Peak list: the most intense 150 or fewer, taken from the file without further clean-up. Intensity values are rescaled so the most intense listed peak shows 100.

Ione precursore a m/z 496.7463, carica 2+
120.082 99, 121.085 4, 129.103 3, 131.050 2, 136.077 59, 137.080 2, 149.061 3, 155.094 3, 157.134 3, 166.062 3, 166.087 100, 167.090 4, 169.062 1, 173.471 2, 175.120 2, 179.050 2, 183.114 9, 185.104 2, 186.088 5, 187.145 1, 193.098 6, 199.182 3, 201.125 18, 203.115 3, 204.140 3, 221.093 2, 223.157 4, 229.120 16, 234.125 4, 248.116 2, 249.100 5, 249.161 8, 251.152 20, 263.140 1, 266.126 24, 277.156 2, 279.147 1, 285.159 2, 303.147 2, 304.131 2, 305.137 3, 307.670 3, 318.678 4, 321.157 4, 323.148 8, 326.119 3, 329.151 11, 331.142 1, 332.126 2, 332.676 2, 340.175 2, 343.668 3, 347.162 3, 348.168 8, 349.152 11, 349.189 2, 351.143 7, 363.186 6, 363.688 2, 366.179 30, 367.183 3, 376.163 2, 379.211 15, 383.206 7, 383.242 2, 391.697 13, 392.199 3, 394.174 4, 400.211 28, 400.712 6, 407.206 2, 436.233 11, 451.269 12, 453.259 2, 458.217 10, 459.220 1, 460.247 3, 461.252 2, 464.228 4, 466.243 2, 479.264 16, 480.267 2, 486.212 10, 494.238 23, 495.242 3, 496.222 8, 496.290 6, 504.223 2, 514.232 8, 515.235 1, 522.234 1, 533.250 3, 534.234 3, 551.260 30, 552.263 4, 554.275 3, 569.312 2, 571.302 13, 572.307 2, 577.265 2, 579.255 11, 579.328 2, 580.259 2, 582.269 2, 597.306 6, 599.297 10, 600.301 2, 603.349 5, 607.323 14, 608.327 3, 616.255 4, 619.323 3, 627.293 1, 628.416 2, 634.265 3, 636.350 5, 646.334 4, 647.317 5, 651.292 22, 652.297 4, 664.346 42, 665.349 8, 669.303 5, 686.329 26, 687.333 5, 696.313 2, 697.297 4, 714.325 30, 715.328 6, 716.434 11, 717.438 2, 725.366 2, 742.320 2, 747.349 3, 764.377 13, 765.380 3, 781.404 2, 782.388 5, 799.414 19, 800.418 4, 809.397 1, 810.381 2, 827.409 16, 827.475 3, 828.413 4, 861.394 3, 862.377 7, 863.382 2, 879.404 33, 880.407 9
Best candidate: IDIHQGYF
Probability: 0.99
PTMs: none
Bonds covered: 7 of 7
Observed mass: 991.478 Da
Cleavage: one end was not made by the enzyme
Fragment ions:
immonium F 120.08
immonium F iso1 121.09
immonium Y 136.08
immonium Y iso1 137.08
y1 166.09
y1 iso1 167.09
int. QG 186.09
int. GY-CO 193.10
a2 201.13
int. GY 221.09
int. IH-CO 223.16
b2 229.12
int. IH 251.15
int. HQ 266.13
int. HQG 323.15
y2 329.15
b6^2+ 332.68
int. QGY 349.15
int. DIH 366.18
int. DIH iso1 367.18
int. IHQ 379.21
int. IHQG 436.23
a4 451.27
b4 479.26
b4 iso1 480.27
int. HQGY 486.21
int. DIHQ 494.24
int. DIHQ iso1 495.24
y4-H2O 496.22
y4 514.23
y4 iso1 515.24
a5 579.33
b5 607.32
b5 iso1 608.33
y5-NH3 634.27
a6 636.35
b6-H2O 646.33
b6-NH3 647.32
y5 651.29
y5 iso1 652.30
b6 664.35
b6 iso1 665.35
y6-NH3 747.35
y6 764.38
y6 iso1 765.38
a7 799.41
a7 iso1 800.42
b7-H2O 809.40
b7-NH3 810.38
b7 827.41
b7 iso1 828.41
y7-H2O 861.39
y7-NH3 862.38
y7-NH3 iso1 863.38
y7 879.40
y7 iso1 880.41

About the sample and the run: Sampled organism(s): Candidatus Kuenenia stuttgartensis. Recorded for this sample: run type: fraction series; strain: CSTR1; material: cell extract; extract: size exclusion fraction F3 (0.5 mL); fraction: F3. The proteins were cleaved with trypsin. Instrument: Orbitrap Fusion, HCD.